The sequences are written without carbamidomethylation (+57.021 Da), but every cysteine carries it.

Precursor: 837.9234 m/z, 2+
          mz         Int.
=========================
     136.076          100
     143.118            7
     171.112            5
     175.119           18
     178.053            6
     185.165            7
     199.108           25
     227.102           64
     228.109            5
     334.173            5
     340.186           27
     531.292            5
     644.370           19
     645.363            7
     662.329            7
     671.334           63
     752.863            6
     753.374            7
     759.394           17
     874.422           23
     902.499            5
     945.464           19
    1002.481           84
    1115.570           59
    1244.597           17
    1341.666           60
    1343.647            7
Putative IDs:
1. GLYPELGADDIEQVR (99%)
PTMs: none
Calculated monoisotopic mass: 1673.8261 Da
Intensity explained: 94%
Source protein: Amine oxidase domain-containing protein (RAM_38060, A0A9R0UCM7)
Position in protein: 353-367
Organism: Amycolatopsis mediterranei
Precursor neutral mass: 1673.832 Da
Order not fixed by the main ion series: G1-L2, E12-V14
Peak identities: 136.076 is Imm-Y; 1002.481 is y9; 227.102 is int PE; 671.334 is y12^2; 1341.666 is y12; 1115.570 is y10; 340.186 is int PEL; 199.108 is int PE-CO; 874.422 is y7; 945.464 is y8; 644.370 is y5; 175.119 is y1; 759.394 is y6; 1244.597 is y11; 143.118 is a2; 662.329 is y12-H2O^2; 752.863 is y13^2; 171.112 is b2; 531.292 is y4; 334.173 is b3

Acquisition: Sample species: Amycolatopsis mediterranei S699. Protease for the digest: trypsin. The experiment used Q Exactive as its mass spectrometer.